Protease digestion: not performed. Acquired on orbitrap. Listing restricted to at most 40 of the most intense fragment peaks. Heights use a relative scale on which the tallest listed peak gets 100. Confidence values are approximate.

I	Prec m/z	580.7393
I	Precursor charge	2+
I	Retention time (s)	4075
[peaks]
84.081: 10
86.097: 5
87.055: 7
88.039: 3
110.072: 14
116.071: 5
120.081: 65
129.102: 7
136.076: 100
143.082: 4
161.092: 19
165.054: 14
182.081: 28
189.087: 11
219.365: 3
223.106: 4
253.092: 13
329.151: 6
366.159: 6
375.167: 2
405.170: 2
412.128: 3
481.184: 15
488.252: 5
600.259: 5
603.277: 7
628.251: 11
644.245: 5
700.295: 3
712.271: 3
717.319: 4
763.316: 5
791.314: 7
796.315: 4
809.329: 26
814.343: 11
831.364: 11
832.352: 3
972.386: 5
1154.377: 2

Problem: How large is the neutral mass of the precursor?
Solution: Neutral mass = 2 × (m/z − 1.00728) = 1159.464 Da.

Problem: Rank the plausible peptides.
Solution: TSYPMHDFY
Estimated probability: 99%
Alternatives: n/a

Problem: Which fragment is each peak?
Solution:
m/z 182.081: y1
m/z 329.151: y2
m/z 712.271: y5
m/z 809.329: y6
m/z 405.170: y6^2
m/z 972.386: y7
m/z 189.087: b2
m/z 791.314: y6-H2O
m/z 161.092: a2
m/z 253.092: int HD
m/z 366.159: int PMH
m/z 481.184: int PMHD
m/z 628.251: int PMHDF
m/z 88.039: immonium D
m/z 110.072: immonium H
m/z 120.081: immonium F
m/z 136.076: immonium Y
Probable second peptide in the scan: KMDLDNNFY (2+, m/z 580.26): b3 375.167, b4 488.252, b5 603.277, b6 717.319, b7 831.364